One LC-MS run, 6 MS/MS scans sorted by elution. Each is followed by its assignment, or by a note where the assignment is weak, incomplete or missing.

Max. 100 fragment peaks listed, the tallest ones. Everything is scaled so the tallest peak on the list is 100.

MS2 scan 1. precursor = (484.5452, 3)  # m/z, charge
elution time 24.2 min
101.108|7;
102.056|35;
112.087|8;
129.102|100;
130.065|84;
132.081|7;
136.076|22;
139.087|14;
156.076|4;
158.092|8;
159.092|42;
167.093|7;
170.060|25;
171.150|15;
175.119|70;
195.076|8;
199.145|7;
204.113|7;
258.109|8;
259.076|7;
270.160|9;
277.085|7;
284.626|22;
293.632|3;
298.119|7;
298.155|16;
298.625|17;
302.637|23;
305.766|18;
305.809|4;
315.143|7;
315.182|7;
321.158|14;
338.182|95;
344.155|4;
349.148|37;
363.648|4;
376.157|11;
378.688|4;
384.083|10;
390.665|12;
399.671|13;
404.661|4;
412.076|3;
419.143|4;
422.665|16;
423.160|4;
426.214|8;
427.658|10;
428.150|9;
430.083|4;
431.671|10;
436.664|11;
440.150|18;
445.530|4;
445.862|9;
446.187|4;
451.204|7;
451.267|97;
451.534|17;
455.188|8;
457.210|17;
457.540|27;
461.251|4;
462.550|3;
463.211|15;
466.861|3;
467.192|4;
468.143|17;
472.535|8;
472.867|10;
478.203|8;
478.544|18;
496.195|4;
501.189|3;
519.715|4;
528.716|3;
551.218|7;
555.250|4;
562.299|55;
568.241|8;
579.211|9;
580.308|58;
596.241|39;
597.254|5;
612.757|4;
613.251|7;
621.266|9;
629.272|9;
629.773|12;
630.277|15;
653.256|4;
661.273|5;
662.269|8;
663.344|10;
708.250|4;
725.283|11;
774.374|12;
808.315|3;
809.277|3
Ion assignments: y1 175.119; y2 338.182; y3 451.267; y4 580.308; y9(2+) 662.269; b2 315.182; b2(2+) 158.092; b4 596.241; b4(2+) 298.625; b5 725.283; b6(2+) 436.664; b7(2+) 501.189; y2-NH3 321.158; y4-H2O 562.299; y5-CH4SO 663.344; y7-H2O(2+) 496.195; y9-H2O(2+) 653.256; b2-NH3 298.155; b3-NH3 426.214; b4-NH3 579.211; b5-NH3 708.250; b6-H2O(2+) 427.658; b6-NH3(2+) 428.150; a1 101.108; parent-CH4SO(3+) 463.211; parent-H2O(3+) 478.544; internal-EM[+15.9949]-H2O 259.076; internal-EM[+15.9949] 277.085; internal-WQ 315.143; internal-E[+23.9581]EM[+15.9949]-H2O 412.076; internal-E[+23.9581]EM[+15.9949] 430.083; internal-WQE[+23.9581] 468.143; immonium E 102.056; immonium R-NH3 112.087; immonium Y 136.076; immonium W 159.092
Interpretation: KWQEEM[+15.9949]ELYR with an aluminium ion in place of three protons (+23.958 Da) (unlocalised)
How sure: probable, 90%
Species: Homo sapiens

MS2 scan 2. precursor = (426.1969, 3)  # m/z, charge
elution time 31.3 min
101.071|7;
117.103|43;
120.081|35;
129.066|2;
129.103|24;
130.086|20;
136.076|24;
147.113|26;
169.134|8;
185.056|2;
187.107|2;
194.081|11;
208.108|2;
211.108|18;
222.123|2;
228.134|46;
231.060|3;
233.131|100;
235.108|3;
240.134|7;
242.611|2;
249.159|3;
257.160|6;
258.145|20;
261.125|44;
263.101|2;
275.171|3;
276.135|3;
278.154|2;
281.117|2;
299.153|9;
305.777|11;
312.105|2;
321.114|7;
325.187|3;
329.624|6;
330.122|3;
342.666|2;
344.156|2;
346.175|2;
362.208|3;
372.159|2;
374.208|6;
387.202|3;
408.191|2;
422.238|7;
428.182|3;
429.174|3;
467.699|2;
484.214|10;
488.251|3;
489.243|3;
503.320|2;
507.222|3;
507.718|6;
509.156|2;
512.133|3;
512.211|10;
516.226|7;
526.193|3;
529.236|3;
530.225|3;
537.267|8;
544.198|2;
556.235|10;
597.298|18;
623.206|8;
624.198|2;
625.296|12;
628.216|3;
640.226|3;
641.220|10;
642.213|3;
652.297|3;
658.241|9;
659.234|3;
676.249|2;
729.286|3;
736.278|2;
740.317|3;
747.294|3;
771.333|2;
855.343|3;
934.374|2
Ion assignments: y1 147.113; y2 275.171; y3 422.238; y4 537.267; y5 676.249; b2 228.134; b3 325.187; b4 488.251; b6 740.317; b7 855.343; y1-H2O 129.103; y1-NH3 130.086; y2-H2O 257.160; y2-NH3 258.145; y5-H2O 658.241; y5-H2O(2+) 329.624; y6-H2O 771.333; y7-H2O(2+) 467.699; y8-H2O(2+) 516.226; b2-NH3 211.108; internal-PYL 374.208; internal-PYLD[+23.9581]D 628.216; immonium Q 101.071; immonium F 120.081; immonium Y 136.076
Interpretation: VQPYLDDFQK and an aluminium ion in place of three protons (+23.958 Da), position not fixed by the fragments
How sure: probable, 90%
Species: Homo sapiens

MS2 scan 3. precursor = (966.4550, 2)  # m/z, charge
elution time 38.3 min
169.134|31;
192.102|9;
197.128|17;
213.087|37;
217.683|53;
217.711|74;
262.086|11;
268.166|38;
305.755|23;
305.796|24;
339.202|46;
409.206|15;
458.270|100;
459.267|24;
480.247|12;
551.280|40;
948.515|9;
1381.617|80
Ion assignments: y4 458.270; y11 1381.617; b2 213.087; b4 409.206; b5 480.247; b6 551.280; internal-PV-CO 169.134; internal-PV 197.128; internal-PVA 268.166; internal-PVAA 339.202
Interpretation: PDPVAAPWC[+57.0215]YTTDPSVR
How sure: probable, 90%
Backbone bonds with an ion: 5 of 16; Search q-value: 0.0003; Species: Homo sapiens

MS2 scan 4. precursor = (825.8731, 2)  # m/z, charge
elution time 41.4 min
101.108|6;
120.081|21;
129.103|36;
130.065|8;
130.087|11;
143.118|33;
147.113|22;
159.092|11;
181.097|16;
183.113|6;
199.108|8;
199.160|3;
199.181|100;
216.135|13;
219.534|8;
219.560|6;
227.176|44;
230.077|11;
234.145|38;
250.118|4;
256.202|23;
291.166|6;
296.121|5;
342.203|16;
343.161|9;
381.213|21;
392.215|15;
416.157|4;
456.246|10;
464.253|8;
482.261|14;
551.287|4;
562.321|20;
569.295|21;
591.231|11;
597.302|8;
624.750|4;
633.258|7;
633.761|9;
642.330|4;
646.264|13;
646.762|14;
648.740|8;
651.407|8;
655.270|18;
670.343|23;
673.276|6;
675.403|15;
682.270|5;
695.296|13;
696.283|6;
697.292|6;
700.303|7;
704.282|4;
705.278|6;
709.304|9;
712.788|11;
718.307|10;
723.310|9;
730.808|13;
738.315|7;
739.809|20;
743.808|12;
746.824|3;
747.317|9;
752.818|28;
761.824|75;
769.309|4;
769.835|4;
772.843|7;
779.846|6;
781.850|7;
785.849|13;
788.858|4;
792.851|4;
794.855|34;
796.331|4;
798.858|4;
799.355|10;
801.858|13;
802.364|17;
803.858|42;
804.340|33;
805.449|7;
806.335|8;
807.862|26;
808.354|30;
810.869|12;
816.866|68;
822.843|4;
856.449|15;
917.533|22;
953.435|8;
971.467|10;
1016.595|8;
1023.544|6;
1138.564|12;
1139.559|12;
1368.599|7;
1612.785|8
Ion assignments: y1 147.113; y2 234.145; y3 381.213; y4 482.261; y5 569.295; y6 670.343; y8 856.449; y11(2+) 655.270; y12(2+) 712.788; b2 227.176; b3 342.203; b4 456.246; b5 642.330; y1-H2O 129.103; y1-NH3 130.087; y2-H2O 216.135; y4-H2O 464.253; y5-H2O 551.287; y11-H2O(2+) 646.264; y11-NH3(2+) 646.762; y12-NH3(2+) 704.282; a2 199.181; parent-H2O(2+) 816.866; internal-LDN 343.161; internal-DNW 416.157; immonium K 101.108; immonium F 120.081; immonium W 159.092
Interpretation: LLDNWDSVTSTFSK and a potassium ion in place of a proton (+37.956 Da), position not fixed by the fragments
How sure: probable, 90%
Species: Homo sapiens

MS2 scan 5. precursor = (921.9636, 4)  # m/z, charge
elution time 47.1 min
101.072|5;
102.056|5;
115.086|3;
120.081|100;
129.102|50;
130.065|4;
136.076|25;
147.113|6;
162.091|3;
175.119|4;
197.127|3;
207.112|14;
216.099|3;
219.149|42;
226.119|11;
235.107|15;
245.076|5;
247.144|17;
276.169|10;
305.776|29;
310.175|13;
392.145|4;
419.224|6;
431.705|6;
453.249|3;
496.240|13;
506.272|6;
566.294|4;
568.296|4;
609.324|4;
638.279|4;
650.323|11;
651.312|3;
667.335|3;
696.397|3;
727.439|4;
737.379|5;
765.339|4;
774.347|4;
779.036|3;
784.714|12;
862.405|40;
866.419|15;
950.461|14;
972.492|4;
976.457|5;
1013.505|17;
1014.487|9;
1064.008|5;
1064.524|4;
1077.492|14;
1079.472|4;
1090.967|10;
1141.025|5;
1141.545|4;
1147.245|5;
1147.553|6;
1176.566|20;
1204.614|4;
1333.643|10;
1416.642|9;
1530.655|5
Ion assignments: y1 147.113; y2 310.175; y4 496.240; y5 609.324; y6 737.379; y7 866.419; y8 1013.505; y12 1530.655; y15(2+) 950.461; y17(2+) 1064.008; y19(2+) 1176.566; y19(3+) 784.714; b2 247.144; b5 638.279; b10 1204.614; b11 1333.643; b11(2+) 667.335; y1-H2O 129.102; a2 219.149; internal-PQ 226.119; internal-DE 245.076; internal-FK 276.169; internal-FDE 392.145; internal-PLVEE 568.296; immonium Q 101.072; immonium E 102.056; immonium F 120.081; immonium Y 136.076
Interpretation: VFDEFKPLVEEPQNLIKQN[+0.9840]C[+57.0215]ELFEQLGEYK
How sure: uncertain, 60%
Runners-up: VFDEFKPLVEEPQNLIKQNC[+57.0215]ELFEQLGEYK isolated at M+1 [outside chance, 10%]; VFDEFKPLVEEPQNLIKQ[+0.9840]NC[+57.0215]ELFEQLGEYK [outside chance, 5%]

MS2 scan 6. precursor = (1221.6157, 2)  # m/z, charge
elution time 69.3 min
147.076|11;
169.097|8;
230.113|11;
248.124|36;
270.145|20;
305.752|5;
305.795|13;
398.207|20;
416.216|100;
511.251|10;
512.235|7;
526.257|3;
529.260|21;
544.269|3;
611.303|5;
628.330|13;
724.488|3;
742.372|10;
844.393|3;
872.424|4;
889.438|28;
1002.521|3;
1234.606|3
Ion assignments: y1 147.076; y2 248.124; y4 416.216; y5 544.269; b3 230.113; b5 529.260; b6 628.330; b7 742.372; b8 889.438; b9 1002.521; y4-H2O 398.207; y5-H2O 526.257; b5-H2O 511.251; b11-H2O 1234.606; internal-PA 169.097; internal-PAT 270.145
Interpretation: AGTE[+57.0215]LVNFLSYFVELGTQPATQ
How sure: outside chance, 30%
Runners-up: [+57.0215]-AGTELVNFLSYFVELGTQPATQ [outside chance, 10%]

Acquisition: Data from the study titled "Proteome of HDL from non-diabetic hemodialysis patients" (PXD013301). Species of origin: Homo sapiens. The study characterises the protein composition of HDL particles isolated from plasma of non-diabetic hemodialysis patients and compares it with HDL from healthy potential kidney donors. Label-free quantification identifies HDL proteins that are more or less abundant in hemodialysis patients. Conditions of this sample: material: HDL from plasma; clinical group: hemodialysis, non-diabetic. Digested with trypsin. Acquired on Q Exactive.